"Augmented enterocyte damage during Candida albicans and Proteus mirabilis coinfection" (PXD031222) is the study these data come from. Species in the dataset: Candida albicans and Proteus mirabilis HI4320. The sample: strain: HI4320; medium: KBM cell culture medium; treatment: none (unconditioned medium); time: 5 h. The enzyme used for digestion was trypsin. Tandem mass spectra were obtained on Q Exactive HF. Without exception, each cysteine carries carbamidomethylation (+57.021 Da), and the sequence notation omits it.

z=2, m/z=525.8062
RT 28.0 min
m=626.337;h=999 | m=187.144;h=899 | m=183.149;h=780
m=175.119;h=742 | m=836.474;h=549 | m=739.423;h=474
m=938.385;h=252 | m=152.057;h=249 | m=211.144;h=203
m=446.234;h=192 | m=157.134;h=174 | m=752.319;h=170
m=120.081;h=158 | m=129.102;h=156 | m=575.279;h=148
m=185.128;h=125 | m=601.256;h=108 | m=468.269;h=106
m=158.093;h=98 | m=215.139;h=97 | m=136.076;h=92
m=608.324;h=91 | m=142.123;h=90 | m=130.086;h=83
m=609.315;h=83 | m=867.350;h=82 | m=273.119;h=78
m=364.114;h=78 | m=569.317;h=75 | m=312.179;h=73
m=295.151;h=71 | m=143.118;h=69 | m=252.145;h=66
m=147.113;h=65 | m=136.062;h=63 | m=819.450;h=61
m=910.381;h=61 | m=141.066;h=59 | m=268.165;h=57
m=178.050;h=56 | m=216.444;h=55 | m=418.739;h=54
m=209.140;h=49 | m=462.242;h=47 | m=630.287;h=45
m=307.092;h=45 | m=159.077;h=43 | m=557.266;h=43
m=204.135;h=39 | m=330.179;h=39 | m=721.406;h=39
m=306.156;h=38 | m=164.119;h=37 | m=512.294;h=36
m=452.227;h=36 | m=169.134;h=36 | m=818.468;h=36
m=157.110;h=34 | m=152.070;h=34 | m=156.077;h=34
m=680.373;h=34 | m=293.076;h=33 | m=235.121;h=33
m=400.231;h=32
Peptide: TIPLGTGVHR
Estimated probability: 0.99
Alternative assignments: none
PTMs: none
Molecular formula: C46H79N15O13
Mass error: -0.3 ppm
Matched intensity: 58%
Bond coverage: 6 of 9
Protein: Meso-diaminopimelate D-dehydrogenase (PMI0150, B4EU88)
Location: 171-180
Specificity: one end was not made by the enzyme
Order not fixed by the main ion series: T1-I2, P3-L4, G7-V8
Annotated peaks:
m/z 141.066: int. GT-H2O
m/z 157.110: y1-H2O
m/z 158.093: y1-NH3
m/z 159.077: int. GT
m/z 175.119: y1
m/z 183.149: int. IP-CO
m/z 187.144: a2
m/z 211.144: int. IP
m/z 215.139: b2
m/z 268.165: int. PLG
m/z 295.151: y2-NH3
m/z 312.179: y2
m/z 418.739: y8²⁺
m/z 468.269: y4
m/z 569.317: y5
m/z 608.324: y6-H2O
m/z 609.315: y6-NH3
m/z 626.337: y6
m/z 721.406: y7-H2O
m/z 818.468: y8-H2O
m/z 819.450: y8-NH3
m/z 836.474: y8